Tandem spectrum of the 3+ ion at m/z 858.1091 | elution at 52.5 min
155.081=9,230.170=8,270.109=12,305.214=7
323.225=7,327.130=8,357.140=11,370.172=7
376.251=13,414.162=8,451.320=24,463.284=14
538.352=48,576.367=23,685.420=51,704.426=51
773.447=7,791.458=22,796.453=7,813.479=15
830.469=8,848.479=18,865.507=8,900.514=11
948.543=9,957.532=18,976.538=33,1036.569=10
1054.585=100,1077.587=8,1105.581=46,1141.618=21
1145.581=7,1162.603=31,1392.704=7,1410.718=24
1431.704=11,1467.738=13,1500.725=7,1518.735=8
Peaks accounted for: 155.081 is int GP | 270.109 is int PGD | 305.214 is tag ion | 327.130 is int GPGD | 357.140 is int PGDS | 370.172 is int PGSQ | 376.251 is b1 | 451.320 is y1 | 463.284 is b2 | 538.352 is y2 | 576.367 is b3 | 685.420 is y3 | 704.426 is b4 | 773.447 is b5-18 | 791.458 is b5 | 796.453 is y4-17 | 813.479 is y4 | 830.469 is b6-18 | 848.479 is b6 | 900.514 is y5 | 948.543 is a7 | 957.532 is y6 | 976.538 is b7 | 1036.569 is y7-18 | 1054.585 is y7 | 1077.587 is a8 | 1105.581 is b8 | 1141.618 is y8 | 1145.581 is b9-17 | 1162.603 is b9 | 1392.704 is y11-18 | 1410.718 is y11 | 1431.704 is b12 | 1467.738 is y12 | 1500.725 is b13-18 | 1518.735 is b13
Assignment: (+304.21)-ASLQSGQEGPGDSPGSQFSK(+304.21) (prob. 99%)
PTMs: a TMTpro tag on the N-terminus and a TMTpro tag on K20; Elemental formula: C97[13C]14H176N26[15N]4O39; Precursor mass error: -0.3 ppm; Backbone bonds with an ion: 17 of 19; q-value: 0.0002; Measured neutral mass: 2571.305 Da; Order taken from the database: P10-D12

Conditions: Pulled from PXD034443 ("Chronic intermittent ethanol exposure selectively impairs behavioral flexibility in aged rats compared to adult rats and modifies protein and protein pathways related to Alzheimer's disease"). The sample is from Rattus norvegicus. Experimental condition: material: hippocampus; time: young adult (8 weeks old at start); tmt mix: ethanol gavage and water gavage rats; fraction: 22. Digestion was done with trypsin. Acquisition instrument: Q Exactive HF.